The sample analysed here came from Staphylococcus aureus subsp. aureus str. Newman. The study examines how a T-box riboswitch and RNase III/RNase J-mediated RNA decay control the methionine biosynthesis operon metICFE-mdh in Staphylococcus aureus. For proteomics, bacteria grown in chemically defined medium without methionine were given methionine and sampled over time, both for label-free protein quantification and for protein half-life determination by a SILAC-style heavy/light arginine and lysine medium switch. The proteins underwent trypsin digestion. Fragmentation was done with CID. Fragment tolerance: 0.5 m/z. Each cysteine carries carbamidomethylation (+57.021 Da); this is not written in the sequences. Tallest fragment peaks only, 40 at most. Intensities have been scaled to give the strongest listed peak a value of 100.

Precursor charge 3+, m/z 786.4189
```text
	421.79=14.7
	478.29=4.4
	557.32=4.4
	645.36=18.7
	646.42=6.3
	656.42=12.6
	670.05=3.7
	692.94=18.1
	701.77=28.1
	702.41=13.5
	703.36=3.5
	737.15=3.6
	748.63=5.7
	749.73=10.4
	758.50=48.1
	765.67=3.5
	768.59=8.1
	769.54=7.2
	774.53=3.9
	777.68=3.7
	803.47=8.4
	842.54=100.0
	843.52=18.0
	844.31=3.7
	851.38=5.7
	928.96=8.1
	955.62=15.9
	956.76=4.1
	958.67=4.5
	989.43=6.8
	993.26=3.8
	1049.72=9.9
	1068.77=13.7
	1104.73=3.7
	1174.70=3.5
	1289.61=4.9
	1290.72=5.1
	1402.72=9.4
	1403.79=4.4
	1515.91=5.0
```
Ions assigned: 842.54 (y8), 758.50 (b14^2+), 701.77 (b13^2+), 645.36 (b12^2+), 692.94 (b13-H2O^2+), 843.52 (y8 isotope), 955.62 (y9), 421.79 (y8^2+), 1068.77 (y10), 656.42 (b6), 749.73 (y14^2+ or b14-H2O^2+), 1402.72 (b13), 803.47 (b7), 989.43 (b9), 851.38 (y16^2+), 1515.91 (b14), 1289.61 (b12), 557.32 (b5), 1403.79 (b13 isotope), 478.29 (y9^2+), 956.76 (y9 isotope)
Top hit: [+26.0157]-IGMTQVFGENGELIPVTVVEAK
How sure: unlikely